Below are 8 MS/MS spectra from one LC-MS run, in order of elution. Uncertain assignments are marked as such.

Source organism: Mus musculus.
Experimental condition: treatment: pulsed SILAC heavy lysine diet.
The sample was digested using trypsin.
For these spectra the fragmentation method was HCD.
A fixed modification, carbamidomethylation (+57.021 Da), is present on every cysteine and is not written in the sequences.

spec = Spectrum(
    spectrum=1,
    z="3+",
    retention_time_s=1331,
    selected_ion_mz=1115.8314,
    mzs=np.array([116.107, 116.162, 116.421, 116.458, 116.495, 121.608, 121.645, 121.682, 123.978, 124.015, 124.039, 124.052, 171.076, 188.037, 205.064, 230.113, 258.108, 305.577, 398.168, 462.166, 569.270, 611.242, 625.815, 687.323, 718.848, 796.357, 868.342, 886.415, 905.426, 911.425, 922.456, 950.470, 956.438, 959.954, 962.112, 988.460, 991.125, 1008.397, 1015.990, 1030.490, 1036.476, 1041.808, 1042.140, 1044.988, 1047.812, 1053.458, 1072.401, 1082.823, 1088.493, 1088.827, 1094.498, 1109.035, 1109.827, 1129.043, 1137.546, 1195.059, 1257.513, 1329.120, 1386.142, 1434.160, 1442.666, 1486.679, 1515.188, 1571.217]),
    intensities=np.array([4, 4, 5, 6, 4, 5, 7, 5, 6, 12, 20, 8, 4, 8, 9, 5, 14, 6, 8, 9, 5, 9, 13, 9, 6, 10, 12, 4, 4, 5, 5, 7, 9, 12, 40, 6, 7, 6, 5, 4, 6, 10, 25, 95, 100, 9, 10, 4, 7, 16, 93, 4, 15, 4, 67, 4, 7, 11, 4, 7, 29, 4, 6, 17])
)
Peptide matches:
#1 GM[Oxidation]P[Oxidation]GSP[Oxidation]GGPGNDGKP[Oxidation]GPP[Oxidation]GSQGESGRP[Oxidation]GPP[Oxidation]GPSGPR - very weak
Peak labels:
mz,ion
205.064,b2
258.108,int. P[Oxidation]GS
398.168,b5-CH4SO
462.166,b5
569.270,int. PGNDGK
625.815,y13^2
718.848,y15^2
911.425,y19^2
950.470,y10
959.954,y20^2
988.460,y21^2
1008.397,b12-CH4SO
1036.476,y22-NH3^2
1044.988,y22^2
1047.812,y34^3
1072.401,b12
1094.498,prec-CH4SO^3
1109.035,y23^2
1109.827,prec-H2O^3
1129.043,y24-NH3^2
1137.546,y24^2
1195.059,y25^2
1257.513,b14
1329.120,y28^2
1386.142,y30^2
1434.160,y31-NH3^2
1442.666,y31^2
1571.217,y34^2

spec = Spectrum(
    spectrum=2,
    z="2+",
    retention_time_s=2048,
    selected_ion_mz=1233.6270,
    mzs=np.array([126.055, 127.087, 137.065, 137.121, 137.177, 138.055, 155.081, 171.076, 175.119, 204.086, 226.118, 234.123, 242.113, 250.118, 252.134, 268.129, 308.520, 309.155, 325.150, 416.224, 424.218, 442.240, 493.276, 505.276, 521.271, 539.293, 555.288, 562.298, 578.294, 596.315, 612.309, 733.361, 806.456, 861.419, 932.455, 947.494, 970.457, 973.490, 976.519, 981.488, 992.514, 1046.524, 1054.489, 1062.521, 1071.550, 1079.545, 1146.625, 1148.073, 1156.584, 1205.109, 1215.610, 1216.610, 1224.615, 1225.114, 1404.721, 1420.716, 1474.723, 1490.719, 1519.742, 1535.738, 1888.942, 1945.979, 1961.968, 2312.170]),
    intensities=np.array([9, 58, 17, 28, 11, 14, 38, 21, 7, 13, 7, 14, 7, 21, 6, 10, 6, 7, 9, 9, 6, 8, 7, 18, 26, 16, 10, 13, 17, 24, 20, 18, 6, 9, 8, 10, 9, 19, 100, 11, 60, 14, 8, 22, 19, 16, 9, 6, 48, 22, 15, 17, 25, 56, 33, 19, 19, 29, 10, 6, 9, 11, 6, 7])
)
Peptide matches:
#1 GPP[Oxidation]GPVGPSGKDGSNGIP[Oxidation]GPIGPP[Oxidation]GPR - weak
Peak labels:
mz,ion
127.087,a2
155.081,b2
171.076,int. P[Oxidation]G
175.119,y1
242.113,int. GPS
250.118,b3-H2O
268.129,b3
325.150,b4
424.218,int. P[Oxidation]GPVG
442.240,y4
493.276,a6
521.271,b6
539.293,y5
578.294,b7
596.315,y6
806.456,y8
947.494,b11
973.490,y21^2
976.519,y10
1062.521,b12
1071.550,y23^2
1146.625,y12
1148.073,y25-NH3^2
1156.584,y25^2
1205.109,y26^2
1224.615,prec-H2O^2
1225.114,prec-NH3^2
1404.721,y15
1490.719,b17
1519.742,y16
1888.942,y20
1945.979,y21
2312.170,y25

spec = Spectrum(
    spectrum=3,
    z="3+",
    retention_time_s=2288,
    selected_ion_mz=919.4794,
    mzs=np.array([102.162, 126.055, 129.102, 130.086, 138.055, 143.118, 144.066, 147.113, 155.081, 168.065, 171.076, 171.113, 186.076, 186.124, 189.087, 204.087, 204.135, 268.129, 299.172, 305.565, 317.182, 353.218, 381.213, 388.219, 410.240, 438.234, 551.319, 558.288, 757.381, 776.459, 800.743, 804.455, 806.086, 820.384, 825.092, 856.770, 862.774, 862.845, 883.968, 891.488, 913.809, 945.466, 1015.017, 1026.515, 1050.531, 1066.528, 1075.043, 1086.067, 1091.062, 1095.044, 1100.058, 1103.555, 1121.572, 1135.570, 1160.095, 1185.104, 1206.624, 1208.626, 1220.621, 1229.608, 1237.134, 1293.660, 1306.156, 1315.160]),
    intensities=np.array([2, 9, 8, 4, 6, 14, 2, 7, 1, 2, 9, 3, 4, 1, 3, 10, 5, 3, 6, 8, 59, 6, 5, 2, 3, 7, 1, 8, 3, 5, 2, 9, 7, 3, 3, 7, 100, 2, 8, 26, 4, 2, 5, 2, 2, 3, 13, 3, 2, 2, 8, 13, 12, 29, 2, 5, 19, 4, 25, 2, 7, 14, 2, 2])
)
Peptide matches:
#1 GLP[Oxidation]GPLGPP[Oxidation]GDRGPIGFRGPP[Oxidation]GTP[Oxidation]GAP[Oxidation]GK - very weak
Peak labels:
mz,ion
129.102,y1-H2O
130.086,y1-NH3
143.118,a2
147.113,y1
155.081,int. GP
171.076,int. P[Oxidation]G
171.113,b2
186.124,y2-H2O
204.135,y2
268.129,int. P[Oxidation]GP
299.172,y3-H2O
317.182,y3
381.213,int. LP[Oxidation]GP
388.219,y4
410.240,a5
438.234,b5
551.319,b6
558.288,y6
825.092,y26^3
862.774,y27^3
883.968,y18^2
913.809,prec-NH3^3
1026.515,y21^2
1066.528,y22-NH3^2
1075.043,y22^2
1091.062,b23-H2O^2
1095.044,y23-NH3^2
1103.555,y23^2
1121.572,y12-H2O
1160.095,y24^2
1185.104,b25^2
1208.626,y25^2
1220.621,b26^2
1237.134,y26^2
1293.660,y27^2

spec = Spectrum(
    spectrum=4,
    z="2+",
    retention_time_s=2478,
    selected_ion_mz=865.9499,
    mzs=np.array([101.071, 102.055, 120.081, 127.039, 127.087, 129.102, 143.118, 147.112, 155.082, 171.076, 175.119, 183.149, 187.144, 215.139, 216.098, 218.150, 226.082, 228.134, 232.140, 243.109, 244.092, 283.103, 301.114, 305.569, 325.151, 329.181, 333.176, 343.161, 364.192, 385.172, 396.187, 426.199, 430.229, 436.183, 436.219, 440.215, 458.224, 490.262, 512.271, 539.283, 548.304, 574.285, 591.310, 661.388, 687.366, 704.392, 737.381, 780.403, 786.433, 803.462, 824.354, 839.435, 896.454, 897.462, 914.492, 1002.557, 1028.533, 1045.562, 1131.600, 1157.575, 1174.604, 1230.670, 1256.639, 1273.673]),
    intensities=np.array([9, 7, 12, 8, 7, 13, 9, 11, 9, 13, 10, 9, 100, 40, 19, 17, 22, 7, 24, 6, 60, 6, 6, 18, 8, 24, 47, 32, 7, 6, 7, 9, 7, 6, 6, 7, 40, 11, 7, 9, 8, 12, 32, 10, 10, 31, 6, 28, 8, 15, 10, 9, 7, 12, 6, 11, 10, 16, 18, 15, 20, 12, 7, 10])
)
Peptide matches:
#1 TINEVENQVLTR[Deamidated]DAK - strong
Formula: C72H123N21O28; From protein: Alpha-actinin-3 (Actn3, O88990); Organism: Mus musculus; Residues whose order the peaks leave open: T1-I2, N7-Q8
Peak labels:
mz,ion
101.071,immonium Q
102.055,immonium E
129.102,y1-H2O
147.112,y1
187.144,a2
215.139,b2
216.098,int. NE-CO
218.150,y2
226.082,int. NE-H2O
228.134,int. IN
243.109,int. NQ
244.092,int. NE
325.151,int. NEV-H2O
329.181,b3
333.176,y3
343.161,int. NEV
430.229,a4
440.215,b4-H2O
458.224,b4
490.262,y4
539.283,b5-H2O
574.285,y5-NH3
591.310,y5
687.366,y6-NH3
704.392,y6
786.433,y7-NH3
803.462,y7
914.492,y8-NH3
1028.533,y9-NH3
1045.562,y9
1157.575,y10-NH3
1174.604,y10
1256.639,y11-NH3
1273.673,y11

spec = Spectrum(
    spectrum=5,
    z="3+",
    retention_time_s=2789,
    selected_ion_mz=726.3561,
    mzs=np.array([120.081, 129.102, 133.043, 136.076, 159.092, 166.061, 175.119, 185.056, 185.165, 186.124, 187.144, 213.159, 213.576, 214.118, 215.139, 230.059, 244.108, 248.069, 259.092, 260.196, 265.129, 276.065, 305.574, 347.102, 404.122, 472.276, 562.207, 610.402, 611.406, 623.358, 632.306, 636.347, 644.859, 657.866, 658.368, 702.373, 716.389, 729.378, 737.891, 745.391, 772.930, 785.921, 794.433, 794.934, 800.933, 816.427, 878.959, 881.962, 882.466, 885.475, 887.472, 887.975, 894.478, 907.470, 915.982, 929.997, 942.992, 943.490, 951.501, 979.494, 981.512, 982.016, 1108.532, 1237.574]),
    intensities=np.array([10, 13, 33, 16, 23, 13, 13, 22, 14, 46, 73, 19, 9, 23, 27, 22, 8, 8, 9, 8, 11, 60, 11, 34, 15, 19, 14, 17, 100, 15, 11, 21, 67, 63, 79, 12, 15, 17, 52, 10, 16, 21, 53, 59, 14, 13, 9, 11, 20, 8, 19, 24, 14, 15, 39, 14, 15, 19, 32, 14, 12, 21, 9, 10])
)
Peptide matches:
#1 CDAGWLADGSVR[Deamidated]YPISRPR - very weak
Peak labels:
mz,ion
133.043,a1
136.076,immonium Y
159.092,immonium W
175.119,y1
248.069,a2
276.065,b2
347.102,b3
404.122,b4
636.347,y11-NH3^2
644.859,y11^2
702.373,y12^2
729.378,y13-NH3^2
737.891,y13^2
785.921,y14-NH3^2
794.433,y14^2
794.934,y14^2 iso1
878.959,y15-NH3^2
887.472,y15^2
887.975,y15^2 iso1
907.470,y16-NH3^2
915.982,y16^2
942.992,y17-NH3^2
943.490,y17-NH3^2 iso1
951.501,y17^2

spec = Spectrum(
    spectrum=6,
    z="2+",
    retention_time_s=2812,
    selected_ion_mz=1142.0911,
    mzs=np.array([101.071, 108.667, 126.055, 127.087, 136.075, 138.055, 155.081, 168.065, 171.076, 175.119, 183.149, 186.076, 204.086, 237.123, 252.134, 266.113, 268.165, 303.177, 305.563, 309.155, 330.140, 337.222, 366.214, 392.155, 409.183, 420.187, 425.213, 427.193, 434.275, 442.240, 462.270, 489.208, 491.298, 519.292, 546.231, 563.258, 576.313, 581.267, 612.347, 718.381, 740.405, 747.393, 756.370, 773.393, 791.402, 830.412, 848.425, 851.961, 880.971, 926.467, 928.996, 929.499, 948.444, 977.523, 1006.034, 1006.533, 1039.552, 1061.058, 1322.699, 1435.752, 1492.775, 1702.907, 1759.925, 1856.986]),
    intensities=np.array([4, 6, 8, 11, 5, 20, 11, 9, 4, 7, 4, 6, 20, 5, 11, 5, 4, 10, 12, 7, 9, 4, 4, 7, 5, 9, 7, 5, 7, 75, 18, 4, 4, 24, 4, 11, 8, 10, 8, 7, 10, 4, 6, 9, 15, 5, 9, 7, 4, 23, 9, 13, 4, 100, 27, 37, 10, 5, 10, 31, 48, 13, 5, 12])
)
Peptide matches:
#1 GSQGPPGPIGP[Oxidation]P[Oxidation]GLIGEQGIP[Oxidation]GPR - moderate
Peak labels:
mz,ion
101.071,immonium Q
127.087,int. GP-CO
155.081,int. GP
171.076,int. GP[Oxidation]
175.119,y1
252.134,int. GPP
268.165,int. GPI
309.155,int. GPPG
330.140,b4
409.183,b5-H2O
425.213,y4-NH3
427.193,b5
442.240,y4
462.270,int. PPGPI
519.292,int. PPGPIG
563.258,b7-H2O
581.267,b7
612.347,y6
718.381,y14^2
740.405,y7
773.393,b9-H2O
791.402,b9
830.412,b10-H2O
848.425,b10
851.961,y17^2
926.467,y9
928.996,y19^2
929.499,y19^2 iso1
977.523,y20^2
1006.034,y21^2
1006.533,y21^2 iso1
1039.552,y10
1061.058,y22-H2O^2
1322.699,y13
1435.752,y14
1492.775,y15
1702.907,y17
1759.925,y18
1856.986,y19

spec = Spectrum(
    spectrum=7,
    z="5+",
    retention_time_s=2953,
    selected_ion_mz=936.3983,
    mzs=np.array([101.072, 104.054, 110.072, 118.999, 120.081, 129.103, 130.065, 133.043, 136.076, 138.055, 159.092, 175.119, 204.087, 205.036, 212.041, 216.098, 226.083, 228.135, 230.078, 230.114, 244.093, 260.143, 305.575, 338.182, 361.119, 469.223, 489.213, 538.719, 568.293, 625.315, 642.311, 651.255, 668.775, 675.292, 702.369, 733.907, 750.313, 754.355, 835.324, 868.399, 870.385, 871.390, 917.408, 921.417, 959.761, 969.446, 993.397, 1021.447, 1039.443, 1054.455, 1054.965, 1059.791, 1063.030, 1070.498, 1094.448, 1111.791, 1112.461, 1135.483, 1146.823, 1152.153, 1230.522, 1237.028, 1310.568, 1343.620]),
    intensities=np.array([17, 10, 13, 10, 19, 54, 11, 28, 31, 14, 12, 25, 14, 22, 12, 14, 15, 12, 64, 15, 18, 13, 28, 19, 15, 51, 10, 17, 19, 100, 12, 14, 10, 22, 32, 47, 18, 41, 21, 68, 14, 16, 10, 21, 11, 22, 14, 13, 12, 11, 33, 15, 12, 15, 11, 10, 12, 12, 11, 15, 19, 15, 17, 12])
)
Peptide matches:
#1 DNMKWCGTTQNYDADQKFGFCPMAAHEEICTTNEGVMYR selected as M+2 - very strong
Formula: C197H291N55O66S6; From protein: Fibronectin (Fn1, P11276); Organism: Mus musculus; Residues whose order the peaks leave open: D1-N2, G7-T8, A14-K17, G19-C21, P22-E28
Peak labels:
mz,ion
101.072,immonium Q
104.054,immonium M
110.072,immonium H
120.081,immonium F
133.043,immonium C(cam)
136.076,immonium Y
159.092,immonium W
175.119,y1
216.098,int. TN
230.078,b2
230.114,int. TQ
244.093,int. DQ
260.143,int. MK
338.182,y2
361.119,b3
469.223,y3
489.213,b4
538.719,b9-H2O^2
568.293,y4
625.315,y5
668.775,b11^2
675.292,b5
750.313,b12^2
754.355,y6
835.324,b6
868.399,y7
969.446,y8
993.397,b8
1021.447,y26^3
1054.965,y18^2
1059.791,y27^3
1070.498,y9
1094.448,b9
1111.791,b28^3
1152.153,y29^3
1230.522,y10
1237.028,y21^2
1310.568,y22^2
1343.620,y11

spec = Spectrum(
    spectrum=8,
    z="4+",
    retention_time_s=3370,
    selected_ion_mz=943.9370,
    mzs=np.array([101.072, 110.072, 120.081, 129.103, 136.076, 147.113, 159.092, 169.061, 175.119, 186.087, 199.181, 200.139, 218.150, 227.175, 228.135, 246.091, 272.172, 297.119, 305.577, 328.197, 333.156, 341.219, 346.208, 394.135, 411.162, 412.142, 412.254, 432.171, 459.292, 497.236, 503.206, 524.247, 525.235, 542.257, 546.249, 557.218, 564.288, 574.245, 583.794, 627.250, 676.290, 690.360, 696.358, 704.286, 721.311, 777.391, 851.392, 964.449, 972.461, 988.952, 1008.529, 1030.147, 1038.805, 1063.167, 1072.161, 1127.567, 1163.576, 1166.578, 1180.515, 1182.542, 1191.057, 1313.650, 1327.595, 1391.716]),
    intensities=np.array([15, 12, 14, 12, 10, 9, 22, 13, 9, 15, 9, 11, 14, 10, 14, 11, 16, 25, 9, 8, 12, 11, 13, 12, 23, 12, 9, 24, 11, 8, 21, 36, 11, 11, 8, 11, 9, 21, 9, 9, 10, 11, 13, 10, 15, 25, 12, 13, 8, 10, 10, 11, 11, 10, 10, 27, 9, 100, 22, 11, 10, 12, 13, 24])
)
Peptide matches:
#1 EGQNLVSDIDYRQYLHQWTCHPDQNDVIQAK selected as M+2 - moderate
#2 EGQNLVSDIDYRQ[Deamidated]YLHQWTCHPDQNDVIQAK selected as M+1 - very weak
The extra dalton could be deamidation or an isotope peak.
From protein: Nebulin (Neb, A0A571BF58); Organism: Mus musculus
Peak labels for the first candidate:
mz,ion
101.072,immonium Q
110.072,immonium H
129.103,y1-H2O
136.076,immonium Y
147.113,y1
159.092,immonium W
169.061,b2-H2O
200.139,y2-H2O
218.150,y2
297.119,b3-H2O
328.197,y3-H2O
341.219,int. VIQ
346.208,y3
411.162,b4-H2O
412.142,b4-NH3
412.254,int. VIQA
459.292,y4
524.247,b5-H2O
525.235,b5-NH3
542.257,b5
564.288,y10^2
988.952,y16^2
1127.567,y10
1182.542,y19-NH3^2
1191.057,y19^2